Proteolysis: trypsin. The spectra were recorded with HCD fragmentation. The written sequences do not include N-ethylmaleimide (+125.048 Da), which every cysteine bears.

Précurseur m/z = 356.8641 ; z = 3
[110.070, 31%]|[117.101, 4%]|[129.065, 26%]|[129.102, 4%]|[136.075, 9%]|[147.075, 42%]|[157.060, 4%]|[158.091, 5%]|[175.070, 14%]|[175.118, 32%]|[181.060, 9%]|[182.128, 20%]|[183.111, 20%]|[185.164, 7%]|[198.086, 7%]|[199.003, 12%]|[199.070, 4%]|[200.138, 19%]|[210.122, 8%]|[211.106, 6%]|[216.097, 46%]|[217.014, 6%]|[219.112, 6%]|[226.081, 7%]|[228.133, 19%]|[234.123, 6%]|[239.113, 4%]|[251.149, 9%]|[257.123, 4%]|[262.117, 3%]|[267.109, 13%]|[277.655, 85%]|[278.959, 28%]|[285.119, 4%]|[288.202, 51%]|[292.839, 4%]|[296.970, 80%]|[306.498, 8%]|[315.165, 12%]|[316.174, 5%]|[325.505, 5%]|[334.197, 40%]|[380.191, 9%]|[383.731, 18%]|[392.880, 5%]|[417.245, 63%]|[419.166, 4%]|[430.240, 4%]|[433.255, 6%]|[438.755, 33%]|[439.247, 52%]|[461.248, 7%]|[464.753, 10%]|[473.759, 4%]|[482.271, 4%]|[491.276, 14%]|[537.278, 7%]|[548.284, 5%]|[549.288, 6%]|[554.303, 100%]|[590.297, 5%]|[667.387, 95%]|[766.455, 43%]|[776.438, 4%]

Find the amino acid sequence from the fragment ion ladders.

The uncharged mass of the precursor at m/z 356.8641 (3+) is 1067.570 Da.

y ladder (C-terminus first), start = water + proton (19.018):
y1 175.118: +156.100 = R
y2 288.202: +113.084 = L/I
y3 417.245: +129.043 = E
y4 554.303: +137.058 = H
y5 667.387: +113.084 = L/I
y6 766.455: +99.068 = V
Interval from the last y ion to the full peptide (MH+): 302.12 = an unresolved gap

The steps fix [302.12 Da]VLHELR, where a mass stands for residues that they leave open. Mass does not tell L from I, so L stands for either.

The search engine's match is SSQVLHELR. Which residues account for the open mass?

Gap 302.12 -> SSQ (302.123)
Its calculated mass is 1067.572 Da, and the precursor gives 1067.570.

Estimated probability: 0.99
Peak assignments:
  110.070 imm H
  147.075 a2
  157.060 b2-18
  158.091 y1-17
  175.070 b2
  175.118 y1
  198.086 int SQ-18
  200.138 int QV-28
  216.097 int SQ
  228.133 int QV
  239.113 int HE-28
  251.149 int LH
  267.109 int HE
  277.655 y4^2+
  285.119 b3-18
  288.202 y2
  315.165 int SQV
  334.197 y5^2+
  380.191 int LHE
  383.731 y6^2+
  417.245 y3
  438.755 y7-18^2+
  439.247 y7-17^2+
  482.271 y8-18^2+
  491.276 y8^2+
  537.278 y4-17
  554.303 y4
  667.387 y5
  766.455 y6